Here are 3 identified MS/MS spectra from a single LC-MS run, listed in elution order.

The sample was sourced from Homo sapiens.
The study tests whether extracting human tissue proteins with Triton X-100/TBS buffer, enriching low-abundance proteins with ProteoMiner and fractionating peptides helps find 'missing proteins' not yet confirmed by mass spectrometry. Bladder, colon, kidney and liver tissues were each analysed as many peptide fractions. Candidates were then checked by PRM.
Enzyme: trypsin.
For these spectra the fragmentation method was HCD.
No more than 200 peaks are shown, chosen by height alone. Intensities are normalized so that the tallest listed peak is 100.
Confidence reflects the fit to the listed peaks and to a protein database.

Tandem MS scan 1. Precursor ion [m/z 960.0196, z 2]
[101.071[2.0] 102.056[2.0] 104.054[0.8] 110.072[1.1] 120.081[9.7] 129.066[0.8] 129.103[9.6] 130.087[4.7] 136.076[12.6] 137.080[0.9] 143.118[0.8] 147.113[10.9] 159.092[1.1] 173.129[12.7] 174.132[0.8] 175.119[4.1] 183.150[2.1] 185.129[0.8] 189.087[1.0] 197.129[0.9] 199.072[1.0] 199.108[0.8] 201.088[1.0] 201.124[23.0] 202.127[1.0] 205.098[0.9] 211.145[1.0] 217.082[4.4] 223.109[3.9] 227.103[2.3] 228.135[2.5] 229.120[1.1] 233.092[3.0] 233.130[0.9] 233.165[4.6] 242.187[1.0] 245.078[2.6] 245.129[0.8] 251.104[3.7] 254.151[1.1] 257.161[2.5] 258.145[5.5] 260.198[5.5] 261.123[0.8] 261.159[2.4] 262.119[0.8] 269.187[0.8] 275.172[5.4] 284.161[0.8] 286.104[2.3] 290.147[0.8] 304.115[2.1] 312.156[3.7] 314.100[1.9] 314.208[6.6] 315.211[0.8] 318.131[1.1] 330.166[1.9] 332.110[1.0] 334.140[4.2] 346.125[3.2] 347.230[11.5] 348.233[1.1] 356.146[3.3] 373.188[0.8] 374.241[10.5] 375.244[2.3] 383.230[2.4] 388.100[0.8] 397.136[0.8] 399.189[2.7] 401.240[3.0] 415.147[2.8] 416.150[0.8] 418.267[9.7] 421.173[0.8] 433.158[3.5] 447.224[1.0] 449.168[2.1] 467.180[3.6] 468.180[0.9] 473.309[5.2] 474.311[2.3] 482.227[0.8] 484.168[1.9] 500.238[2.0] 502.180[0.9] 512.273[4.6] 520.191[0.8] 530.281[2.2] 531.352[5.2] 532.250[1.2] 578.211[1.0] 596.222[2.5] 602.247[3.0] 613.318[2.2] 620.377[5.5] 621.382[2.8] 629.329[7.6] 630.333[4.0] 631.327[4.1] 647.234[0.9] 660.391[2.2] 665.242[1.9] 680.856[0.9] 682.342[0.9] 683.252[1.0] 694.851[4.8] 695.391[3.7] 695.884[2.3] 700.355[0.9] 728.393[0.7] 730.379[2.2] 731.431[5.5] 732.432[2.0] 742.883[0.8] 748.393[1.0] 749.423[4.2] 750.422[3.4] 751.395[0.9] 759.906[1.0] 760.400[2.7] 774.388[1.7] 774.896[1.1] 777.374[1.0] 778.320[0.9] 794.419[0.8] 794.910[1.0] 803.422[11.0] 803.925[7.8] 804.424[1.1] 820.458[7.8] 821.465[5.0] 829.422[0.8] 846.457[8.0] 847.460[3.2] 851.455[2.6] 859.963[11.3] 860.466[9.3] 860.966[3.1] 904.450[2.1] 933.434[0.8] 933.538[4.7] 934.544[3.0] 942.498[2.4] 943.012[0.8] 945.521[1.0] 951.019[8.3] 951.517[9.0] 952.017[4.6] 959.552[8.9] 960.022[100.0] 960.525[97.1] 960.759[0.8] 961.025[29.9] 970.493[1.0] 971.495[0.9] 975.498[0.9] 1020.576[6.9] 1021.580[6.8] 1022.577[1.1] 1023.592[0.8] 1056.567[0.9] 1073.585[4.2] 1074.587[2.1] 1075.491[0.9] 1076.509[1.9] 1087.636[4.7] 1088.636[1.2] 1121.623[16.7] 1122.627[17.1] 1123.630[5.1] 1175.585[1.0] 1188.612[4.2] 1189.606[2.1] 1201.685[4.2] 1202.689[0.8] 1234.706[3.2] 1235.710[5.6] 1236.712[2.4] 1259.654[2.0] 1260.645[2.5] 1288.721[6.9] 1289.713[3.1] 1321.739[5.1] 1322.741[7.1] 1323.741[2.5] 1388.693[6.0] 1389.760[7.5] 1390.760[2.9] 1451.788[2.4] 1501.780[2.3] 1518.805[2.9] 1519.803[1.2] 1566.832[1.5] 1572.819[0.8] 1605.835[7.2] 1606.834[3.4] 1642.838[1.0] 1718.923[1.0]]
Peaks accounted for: 960.022 precursor++, 960.525 precursor++ iso1, 961.025 precursor++ iso2, 201.124 b2+, 173.129 a2+, 347.230 y3+, 859.963 y16++, 803.422 y15++, 147.113 y1+, 418.267 y4+, 129.103 y1-H2O+, 860.466 y16++ iso1, 951.517 precursor-H2O++ iso1, 951.019 precursor-H2O++, 846.457 y8+, 803.925 y15++ iso1, 1389.760 y13+, 1605.835 y15+, 1288.721 y12+, 314.208 b3+, 1388.693 b13+, 731.431 y7+, 260.198 y2+, 531.352 y5+, 694.851 b13++, 1087.636 y10+, 130.087 y1-NH3+, 512.273 b5-H2O+, 952.017 precursor-H2O++ iso2, 217.082 internal SE, 1188.612 b11+, 1073.585 b10+, 1201.685 y11+, 631.327 b6+, 695.391 y13++, 312.156 internal ISE-H2O, 1606.834 y15+ iso1, 847.460 y8+ iso1, 1289.713 y12+ iso1, 860.966 y16++ iso2, 401.240 b4+, 1390.760 y13+ iso1, 1518.805 y14+, 851.455 y16-NH3++, 942.498 b9-H2O+, 383.230 b4-H2O+, 1501.780 b14+, 530.281 b5+, 613.318 b6-H2O+, 660.391 y6+, 1074.587 b10+ iso1, 1189.606 b11+ iso1, 1259.654 b12+, 102.056 imm. E, 732.432 y7+ iso1, 330.166 internal ISE, 1519.803 y14+ iso1, 1088.636 y10+ iso1, 348.233 y3+ iso1, 229.120 internal ID, 804.424 y15++ iso2, 318.131 internal SET, 189.087 internal TS, 759.906 y14++, 794.910 y15-NH3++, 242.187 y2-H2O+, 202.127 b2+ iso1, 1718.923 y16+, 199.072 internal SE-H2O, 201.088 internal AE, 751.395 b14++, 1056.567 b10-NH3+, 700.355 b7-H2O+, 1202.689 y11+ iso1, 794.419 y15-H2O++, 742.883 b14-NH3++, 1572.819 b15+, 315.211 b3+ iso1, 174.132 a2+ iso1, 185.129 internal IA
Sequence: SIISETSNKIDAEIASLK, probability 0.99
Monoisotopic mass: 1918.0259 Da | Matched intensity: 62% | Bonds covered: 15 of 17 | Order taken from the database: S1-I2, K9-I10
Probable second peptide in the scan: YSTDESITSLAEFVVQK (2+, m/z 958.98): 251.104 b2+, 275.172 y2+, 374.241 y3+, 467.180 b4+, 473.309 y4+, 596.222 b5+, 620.377 y5+, 683.252 b6+, 749.423 y6+, 820.458 y7+, 933.538 y8+, 1020.576 y9+, 1121.623 y10+, 1234.706 y11+, 1321.739 y12+

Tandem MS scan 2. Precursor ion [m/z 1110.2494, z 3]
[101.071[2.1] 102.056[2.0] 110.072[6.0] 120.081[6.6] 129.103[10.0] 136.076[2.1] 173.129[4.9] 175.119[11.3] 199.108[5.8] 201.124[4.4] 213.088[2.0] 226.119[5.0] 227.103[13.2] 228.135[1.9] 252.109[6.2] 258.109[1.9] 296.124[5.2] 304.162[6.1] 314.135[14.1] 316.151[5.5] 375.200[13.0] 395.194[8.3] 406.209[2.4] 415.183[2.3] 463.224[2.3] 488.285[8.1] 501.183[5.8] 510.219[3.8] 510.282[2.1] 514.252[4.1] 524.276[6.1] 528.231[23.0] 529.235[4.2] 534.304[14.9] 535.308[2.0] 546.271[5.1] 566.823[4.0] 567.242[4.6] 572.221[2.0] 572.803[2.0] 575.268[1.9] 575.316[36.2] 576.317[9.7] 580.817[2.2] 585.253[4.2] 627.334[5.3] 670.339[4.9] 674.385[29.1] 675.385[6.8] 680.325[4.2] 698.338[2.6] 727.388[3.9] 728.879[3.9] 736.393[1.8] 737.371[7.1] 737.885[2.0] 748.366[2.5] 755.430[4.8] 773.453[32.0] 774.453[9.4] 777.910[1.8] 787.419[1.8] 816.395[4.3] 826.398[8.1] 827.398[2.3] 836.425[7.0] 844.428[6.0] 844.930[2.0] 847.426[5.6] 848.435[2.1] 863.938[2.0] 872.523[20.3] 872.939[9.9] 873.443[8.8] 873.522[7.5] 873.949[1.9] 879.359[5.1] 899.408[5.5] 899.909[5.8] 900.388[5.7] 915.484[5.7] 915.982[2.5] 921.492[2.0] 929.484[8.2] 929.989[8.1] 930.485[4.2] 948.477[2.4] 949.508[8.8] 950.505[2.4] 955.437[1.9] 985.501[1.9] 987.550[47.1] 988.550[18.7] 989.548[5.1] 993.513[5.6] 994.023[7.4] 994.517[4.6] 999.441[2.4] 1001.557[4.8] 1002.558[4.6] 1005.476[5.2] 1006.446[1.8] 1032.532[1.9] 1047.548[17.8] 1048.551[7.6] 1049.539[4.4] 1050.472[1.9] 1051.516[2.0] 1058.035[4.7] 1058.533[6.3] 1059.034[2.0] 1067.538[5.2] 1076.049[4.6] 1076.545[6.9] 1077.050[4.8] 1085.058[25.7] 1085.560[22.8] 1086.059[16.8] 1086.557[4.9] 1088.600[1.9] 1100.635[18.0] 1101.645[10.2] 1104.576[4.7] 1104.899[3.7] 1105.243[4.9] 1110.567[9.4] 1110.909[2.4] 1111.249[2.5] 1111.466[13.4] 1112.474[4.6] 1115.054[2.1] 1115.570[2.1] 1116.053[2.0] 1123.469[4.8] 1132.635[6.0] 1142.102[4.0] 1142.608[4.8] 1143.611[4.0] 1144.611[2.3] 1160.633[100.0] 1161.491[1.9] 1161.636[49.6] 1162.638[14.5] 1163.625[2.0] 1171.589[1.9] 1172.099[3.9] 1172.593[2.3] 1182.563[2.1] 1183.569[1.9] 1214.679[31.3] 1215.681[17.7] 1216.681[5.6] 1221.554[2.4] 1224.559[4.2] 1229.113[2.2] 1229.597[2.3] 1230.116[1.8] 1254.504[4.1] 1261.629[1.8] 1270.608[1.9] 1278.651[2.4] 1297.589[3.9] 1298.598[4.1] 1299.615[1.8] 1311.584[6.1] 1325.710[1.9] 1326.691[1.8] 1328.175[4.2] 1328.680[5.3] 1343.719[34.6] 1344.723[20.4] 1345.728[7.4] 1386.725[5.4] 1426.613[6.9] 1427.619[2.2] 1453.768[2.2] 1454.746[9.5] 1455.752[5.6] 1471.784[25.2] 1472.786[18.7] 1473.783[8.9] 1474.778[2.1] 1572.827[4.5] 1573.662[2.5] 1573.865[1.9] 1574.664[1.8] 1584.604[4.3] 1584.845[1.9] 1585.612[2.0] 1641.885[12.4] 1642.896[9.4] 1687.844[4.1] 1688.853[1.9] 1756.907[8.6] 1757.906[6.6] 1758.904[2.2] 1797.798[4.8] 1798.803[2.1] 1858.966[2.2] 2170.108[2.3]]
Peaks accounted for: 1160.633 b10+, 1161.636 b10+ iso1, 987.550 y9+, 575.316 y5+, 1343.719 y12+, 773.453 y7+, 1214.679 y11+, 674.385 y6+, 1085.058 y20++, 1471.784 y13+, 528.231 internal PESVD, 1085.560 y20++ iso1, 1344.723 y12+ iso1, 872.523 y8+, 988.550 y9+ iso1, 1472.786 y13+ iso1, 1100.635 y10+, 1047.548 b9+, 1215.681 y11+ iso1, 1086.059 y20++ iso2, 534.304 b4+, 1162.638 b10+ iso2, 314.135 internal PSE, 227.103 internal PE, 375.200 y3+, 1641.885 y15+, 175.119 y1+, 1101.645 y10+ iso1, 872.939 b16++, 576.317 y5+ iso1, 1454.746 y13-NH3+, 1642.896 y15+ iso1, 774.453 y7+ iso1, 1473.783 y13+ iso2, 873.443 b16++ iso1, 1756.907 y16+, 929.484 b17++, 488.285 y4+, 929.989 b17++ iso1, 1048.551 b9+ iso1, 873.522 y8+ iso1, 1345.728 y12+ iso2, 994.023 b18++ iso1, 1076.545 y20-NH3++, 675.385 y6+ iso1, 1757.906 y16+ iso1, 1058.533 b19++ iso1, 304.162 y2+, 524.276 b9++, 844.428 b15++, 1132.635 a10+, 199.108 internal PE-CO, 1455.752 y13-NH3+ iso1, 1216.681 y11+ iso2, 993.513 b18++, 847.426 b7+, 316.151 internal ESV, 1386.725 b12+, 1328.680 b24++ iso1, 627.334 internal PSETVI, 296.124 internal PSE-H2O, 989.548 y9+ iso2, 173.129 internal TV-CO, 1086.557 y20++ iso3, 1077.050 y20-NH3++ iso1, 1104.576 precursor-NH3+++, 1058.035 b19++, 994.517 b18++ iso2, 1076.049 y20-H2O++, 1572.827 b14+, 201.124 internal TV, 1328.175 b24++, 529.235 internal PESVD iso1, 930.485 b17++ iso2, 585.253 internal PESVDG, 514.252 internal PSETV, 1687.844 b15+, 728.879 b13-NH3++, 727.388 y13-H2O++, 1172.099 b21++ iso1, 406.209 b3+, 1278.651 b23++, 948.477 b8+, 415.183 internal PSET, 1172.593 b21++ iso2, 1758.904 y16+ iso2, 1453.768 y13-H2O+, 580.817 b10++, 1229.113 b22++, 1474.778 y13+ iso3, 848.435 b7+ iso1, 1115.054 b20++, 101.071 imm. Q, 136.076 imm. Y, 535.308 b4+ iso1, 1059.034 b19++ iso2, 844.930 b15++ iso1, 863.938 b16-H2O++, 102.056 imm. E, 228.135 internal NL, 1171.589 b21++, 1584.845 y14+, 873.949 b16++ iso2, 1688.853 b15+ iso1, 258.109 internal QE, 1325.710 y12-H2O+, 736.393 y13++, 1326.691 y12-NH3+, 777.910 b14-H2O++
Sequence: KYNKPSETVIPESVDGLQENLDVVVSLAER, probability 0.99
Monoisotopic mass: 3327.7198 Da | Matched intensity: 75% | Bonds covered: 23 of 29 | Order taken from the database: K1-N3, P5-E7, P11-E12, S13-V14

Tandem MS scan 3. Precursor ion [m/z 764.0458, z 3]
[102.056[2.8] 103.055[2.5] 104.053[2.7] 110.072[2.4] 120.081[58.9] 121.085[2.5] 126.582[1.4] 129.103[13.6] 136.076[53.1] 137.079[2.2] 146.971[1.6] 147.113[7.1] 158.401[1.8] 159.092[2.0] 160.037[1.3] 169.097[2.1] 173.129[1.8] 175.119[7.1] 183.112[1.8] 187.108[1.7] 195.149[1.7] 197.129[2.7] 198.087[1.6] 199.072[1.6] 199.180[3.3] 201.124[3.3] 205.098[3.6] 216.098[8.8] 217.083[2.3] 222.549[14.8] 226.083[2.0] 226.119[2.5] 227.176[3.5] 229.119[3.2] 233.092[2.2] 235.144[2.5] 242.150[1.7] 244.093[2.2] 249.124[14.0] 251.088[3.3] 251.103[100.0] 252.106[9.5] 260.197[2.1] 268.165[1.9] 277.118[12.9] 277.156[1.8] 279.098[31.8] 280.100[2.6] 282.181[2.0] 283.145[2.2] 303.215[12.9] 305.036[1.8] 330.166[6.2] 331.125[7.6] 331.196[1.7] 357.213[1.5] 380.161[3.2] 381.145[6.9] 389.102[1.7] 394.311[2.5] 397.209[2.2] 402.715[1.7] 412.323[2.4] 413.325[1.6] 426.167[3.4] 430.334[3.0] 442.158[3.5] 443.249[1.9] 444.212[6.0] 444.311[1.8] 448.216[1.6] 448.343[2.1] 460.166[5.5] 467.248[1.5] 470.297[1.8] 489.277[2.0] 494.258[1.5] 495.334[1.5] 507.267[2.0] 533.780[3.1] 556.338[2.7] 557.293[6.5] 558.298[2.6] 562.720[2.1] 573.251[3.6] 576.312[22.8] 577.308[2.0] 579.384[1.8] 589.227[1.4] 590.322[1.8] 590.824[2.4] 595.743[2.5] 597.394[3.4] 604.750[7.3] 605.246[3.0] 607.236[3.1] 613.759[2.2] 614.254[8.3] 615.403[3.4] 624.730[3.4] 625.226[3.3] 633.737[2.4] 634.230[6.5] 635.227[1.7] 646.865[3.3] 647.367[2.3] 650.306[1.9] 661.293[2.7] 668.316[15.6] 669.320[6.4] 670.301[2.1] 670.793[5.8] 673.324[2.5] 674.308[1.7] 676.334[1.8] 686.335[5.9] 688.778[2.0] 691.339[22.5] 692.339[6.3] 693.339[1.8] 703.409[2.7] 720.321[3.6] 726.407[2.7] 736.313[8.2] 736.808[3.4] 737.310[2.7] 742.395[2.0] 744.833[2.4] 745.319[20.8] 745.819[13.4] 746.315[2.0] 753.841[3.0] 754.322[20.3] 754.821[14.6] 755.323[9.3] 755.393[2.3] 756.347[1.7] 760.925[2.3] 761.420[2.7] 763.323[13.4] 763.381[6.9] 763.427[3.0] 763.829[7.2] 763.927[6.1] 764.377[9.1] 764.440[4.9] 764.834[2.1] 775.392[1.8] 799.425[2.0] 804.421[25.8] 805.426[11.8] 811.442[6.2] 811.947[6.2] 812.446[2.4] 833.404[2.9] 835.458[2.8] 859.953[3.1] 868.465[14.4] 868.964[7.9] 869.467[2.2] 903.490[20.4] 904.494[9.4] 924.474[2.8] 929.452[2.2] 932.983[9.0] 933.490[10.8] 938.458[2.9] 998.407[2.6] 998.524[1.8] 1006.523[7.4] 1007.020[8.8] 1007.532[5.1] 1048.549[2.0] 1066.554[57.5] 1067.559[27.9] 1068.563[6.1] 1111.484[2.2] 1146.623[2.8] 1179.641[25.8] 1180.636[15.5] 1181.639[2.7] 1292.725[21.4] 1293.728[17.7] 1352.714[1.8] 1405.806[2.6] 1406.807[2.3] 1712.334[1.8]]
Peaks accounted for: 251.103 a2+, 120.081 imm. F, 1066.554 y9+, 136.076 imm. Y, 279.098 b2+, 1067.559 y9+ iso1, 1179.641 y10+, 804.421 y7+, 576.312 y5+, 691.339 y6+, 1292.725 y11+, 903.490 y8+, 1293.728 y11+ iso1, 1180.636 y10+ iso1, 868.465 y15++, 249.124 internal FE-CO, 129.103 y1-H2O+, 277.118 internal FE, 303.215 y2+, 805.426 y7+ iso1, 933.490 y16++ iso1, 252.106 a2+ iso1, 904.494 y8+ iso1, 932.983 y16++, 1007.020 y17++ iso1, 216.098 internal NT, 868.964 y15++ iso1, 331.125 internal NTD, 1006.523 y17++, 147.113 y1+, 692.339 y6+ iso1, 811.947 y14++ iso1, 811.442 y14++, 330.166 internal TDI, 1068.563 y9+ iso2, 444.212 internal NTDI, 460.166 internal ENTD, 227.176 internal IL, 426.167 b3+, 646.865 y11++, 201.124 internal DI-CO, 199.180 internal IL-CO, 229.119 internal DI, 533.780 y9++, 859.953 y15-NH3++, 102.056 imm. E, 924.474 y16-NH3++, 703.409 y12++, 1181.639 y10+ iso2, 761.420 y13++ iso1, 280.100 b2+ iso1, 998.407 b8+, 1405.806 y12+, 121.085 imm. F iso1, 673.324 y6-H2O+, 590.824 y10++ iso1, 812.446 y14++ iso2, 1406.807 y12+ iso1, 217.083 internal TD, 647.367 y11++ iso1, 760.925 y13++, 244.093 internal EN, 869.467 y15++ iso2, 1111.484 b9+, 137.079 imm. Y iso1, 1048.549 y9-H2O+, 226.083 internal EN-H2O, 489.277 y4+, 443.249 y8-H2O++, 277.156 internal IY, 590.322 y10++, 693.339 y6+ iso2, 674.308 y6-NH3+, 402.715 y7++, 198.087 internal NT-H2O, 199.072 internal TD-H2O
Sequence: N[Deamidated]YFENTDILIYVIDSADRK, probability 0.99
Monoisotopic mass: 2289.1165 Da | Matched intensity: 65% | Bonds covered: 16 of 18 | Order taken from the database: N1-Y2, A16-D17